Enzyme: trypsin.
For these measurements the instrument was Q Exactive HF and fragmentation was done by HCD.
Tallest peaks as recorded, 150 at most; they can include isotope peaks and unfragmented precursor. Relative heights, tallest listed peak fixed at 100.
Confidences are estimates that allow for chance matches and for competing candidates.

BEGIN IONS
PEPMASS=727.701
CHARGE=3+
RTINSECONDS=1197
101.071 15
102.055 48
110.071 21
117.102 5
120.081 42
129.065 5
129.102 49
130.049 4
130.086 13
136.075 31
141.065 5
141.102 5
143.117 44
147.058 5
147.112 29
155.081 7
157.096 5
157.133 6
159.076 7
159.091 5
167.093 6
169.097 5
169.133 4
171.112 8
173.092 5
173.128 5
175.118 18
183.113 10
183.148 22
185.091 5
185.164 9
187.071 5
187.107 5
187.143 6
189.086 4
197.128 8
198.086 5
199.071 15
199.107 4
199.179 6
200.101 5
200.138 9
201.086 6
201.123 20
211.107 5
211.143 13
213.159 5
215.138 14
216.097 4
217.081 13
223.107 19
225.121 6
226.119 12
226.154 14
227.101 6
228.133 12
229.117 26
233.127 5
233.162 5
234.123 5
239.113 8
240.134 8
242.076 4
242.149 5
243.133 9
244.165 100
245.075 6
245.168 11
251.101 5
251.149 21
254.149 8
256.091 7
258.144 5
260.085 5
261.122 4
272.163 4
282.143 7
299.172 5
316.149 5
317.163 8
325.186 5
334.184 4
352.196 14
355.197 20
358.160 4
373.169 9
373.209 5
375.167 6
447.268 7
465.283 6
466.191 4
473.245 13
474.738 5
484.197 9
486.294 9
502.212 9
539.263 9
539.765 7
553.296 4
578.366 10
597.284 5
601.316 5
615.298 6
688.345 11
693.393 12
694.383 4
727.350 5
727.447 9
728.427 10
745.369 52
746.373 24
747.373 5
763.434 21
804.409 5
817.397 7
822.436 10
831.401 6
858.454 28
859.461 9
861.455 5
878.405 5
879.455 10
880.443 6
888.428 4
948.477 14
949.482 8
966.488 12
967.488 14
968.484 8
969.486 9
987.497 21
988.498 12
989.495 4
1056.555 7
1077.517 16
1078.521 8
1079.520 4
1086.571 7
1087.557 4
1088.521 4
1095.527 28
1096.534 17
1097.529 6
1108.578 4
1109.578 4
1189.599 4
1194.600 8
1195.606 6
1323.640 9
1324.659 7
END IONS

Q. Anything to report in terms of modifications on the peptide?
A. The answer is no.

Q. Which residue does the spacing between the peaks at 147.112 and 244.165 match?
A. Subtraction gives 97.053, which matches the residue mass of proline (P) (97.053).

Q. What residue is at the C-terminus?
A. The residue is lysine (K).

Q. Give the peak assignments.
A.
147.112,y1+
244.165,y2+
373.209,y3+
187.107,y3++
486.294,y4+
601.316,y5+
688.345,y6+
745.369,y7+
858.454,y8+
987.497,y9+
1086.571,y10+
251.149,b2+
352.196,b3+
465.283,b4+
578.366,b5+
693.393,b6+
822.436,b7+
879.455,b8+
966.488,b9+
1095.527,b10+
1194.600,b11+
1323.640,b12+
129.102,y1-H2O+
130.086,y1-NH3+
226.154,y2-H2O+
355.197,y3-H2O+
334.184,b3-H2O+
447.268,b4-H2O+
861.455,b8-H2O+
948.477,b9-H2O+
474.738,b9-H2O++
1077.517,b10-H2O+
539.263,b10-H2O++
240.134,internal-LGS-H2O
242.076,internal-GSD-H2O
258.144,internal-LGS
260.085,internal-GSD
316.149,internal-SEV
358.160,internal-LDE
373.169,internal-GSEV
102.055,imm. E
110.071,imm. H
245.168,y2+ 13C
539.765,b10-H2O++ 13C
746.373,y7+ 13C
747.373,y7+ 13C2
859.461,y8+ 13C
949.482,b9-H2O+ 13C
967.488,b9+ 13C
968.484,b9+ 13C2
969.486,b9+ 13C3
988.498,y9+ 13C
989.495,y9+ 13C2
1078.521,b10-H2O+ 13C
1079.520,b10-H2O+ 13C2
1096.534,b10+ 13C
1097.529,b10+ 13C2
1195.606,b11+ 13C

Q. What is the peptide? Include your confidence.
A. LHTLLDEGSEVELGSDLEPK
ID confidence: 0.99

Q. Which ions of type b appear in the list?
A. b2, b3, b4, b5, b6, b7, b8, b9, b10, b11 and b12.

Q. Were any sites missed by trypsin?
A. None were missed.

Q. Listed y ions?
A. y1, y2, y3, y4, y5, y6, y7, y8, y9 and y10.

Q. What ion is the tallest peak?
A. Ion: y2+. m/z: 244.165. Corresponds to the last 2 residues (PK), charge 1+.